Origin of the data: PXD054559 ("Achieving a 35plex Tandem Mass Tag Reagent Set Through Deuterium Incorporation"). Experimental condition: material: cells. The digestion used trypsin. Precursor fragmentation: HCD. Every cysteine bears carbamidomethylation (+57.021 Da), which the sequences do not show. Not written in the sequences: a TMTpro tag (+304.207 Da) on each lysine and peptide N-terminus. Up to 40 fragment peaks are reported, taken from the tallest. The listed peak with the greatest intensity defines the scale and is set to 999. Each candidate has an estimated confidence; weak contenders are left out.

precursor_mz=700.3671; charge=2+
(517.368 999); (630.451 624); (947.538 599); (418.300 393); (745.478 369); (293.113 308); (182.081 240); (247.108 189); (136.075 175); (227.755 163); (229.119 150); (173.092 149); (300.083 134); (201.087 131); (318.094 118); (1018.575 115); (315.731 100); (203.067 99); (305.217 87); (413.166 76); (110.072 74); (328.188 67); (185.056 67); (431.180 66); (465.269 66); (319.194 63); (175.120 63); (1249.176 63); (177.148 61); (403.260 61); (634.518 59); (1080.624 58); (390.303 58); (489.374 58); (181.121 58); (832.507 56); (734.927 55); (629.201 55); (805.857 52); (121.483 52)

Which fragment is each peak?
182.081: y1 +Y
418.300: b1 +I
517.368: b2 +V
630.451: b3 +L
745.478: b4 +D
832.507: b5 +S
947.538: b6 +D
1018.575: b7 +A
293.113: y2-H2O
390.303: a1
489.374: a2
173.092: int. AE-CO
185.056: int. DS-H2O
201.087: int. AE
203.067: int. DS
229.119: int. LD
300.083: int. DSD-H2O
318.094: int. DSD
328.188: int. VLD
431.180: int. LDSD
136.075: imm Y
305.217: intact tag

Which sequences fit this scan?
  IVLDSDAAEY, probability 99%